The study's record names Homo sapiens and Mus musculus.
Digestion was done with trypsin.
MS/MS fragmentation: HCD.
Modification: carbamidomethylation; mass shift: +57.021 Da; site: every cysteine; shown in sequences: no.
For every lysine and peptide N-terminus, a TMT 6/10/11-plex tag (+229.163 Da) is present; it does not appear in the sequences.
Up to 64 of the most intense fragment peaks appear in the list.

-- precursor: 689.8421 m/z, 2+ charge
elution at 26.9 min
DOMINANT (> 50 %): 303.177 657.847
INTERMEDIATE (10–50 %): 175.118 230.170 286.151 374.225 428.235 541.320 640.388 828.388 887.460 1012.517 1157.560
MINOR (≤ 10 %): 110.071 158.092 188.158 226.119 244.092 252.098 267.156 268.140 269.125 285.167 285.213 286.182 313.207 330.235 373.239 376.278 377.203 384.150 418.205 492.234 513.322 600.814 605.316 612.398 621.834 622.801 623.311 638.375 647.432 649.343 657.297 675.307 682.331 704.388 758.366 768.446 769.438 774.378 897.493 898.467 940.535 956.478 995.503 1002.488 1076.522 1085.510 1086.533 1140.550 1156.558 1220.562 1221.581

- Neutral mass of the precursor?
  Evaluating 2 × (m/z − 1.00728) gives 1377.670 Da.

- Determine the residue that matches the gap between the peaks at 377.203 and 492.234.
  That is a gap of 115.031, so it matches aspartate (D) (residue mass 115.027).

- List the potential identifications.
  M(ox)DLVQEDQR
Estimated confidence: confident, 99%

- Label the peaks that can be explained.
  m/z 175.118: y1
m/z 303.177: y2
m/z 418.205: y3
m/z 675.307: y5
m/z 774.378: y6
m/z 887.460: y7
m/z 1002.488: y8
m/z 377.203: b1
m/z 492.234: b2
m/z 605.316: b3
m/z 704.388: b4
m/z 1076.522: b7
m/z 158.092: y1-NH3
m/z 285.167: y2-H2O
m/z 286.151: y2-NH3
m/z 657.297: y5-H2O
m/z 428.235: b2-CH4SO
m/z 541.320: b3-CH4SO
m/z 640.388: b4-CH4SO
m/z 768.446: b5-CH4SO
m/z 897.493: b6-CH4SO
m/z 1012.517: b7-CH4SO
m/z 657.847: parent-CH4SO++
m/z 230.170: whole tag

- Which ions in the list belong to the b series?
  b1, b2, b3, b4 and b7.

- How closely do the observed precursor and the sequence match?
  The m/z calculates to 689.8453, so the error is -4.7 ppm.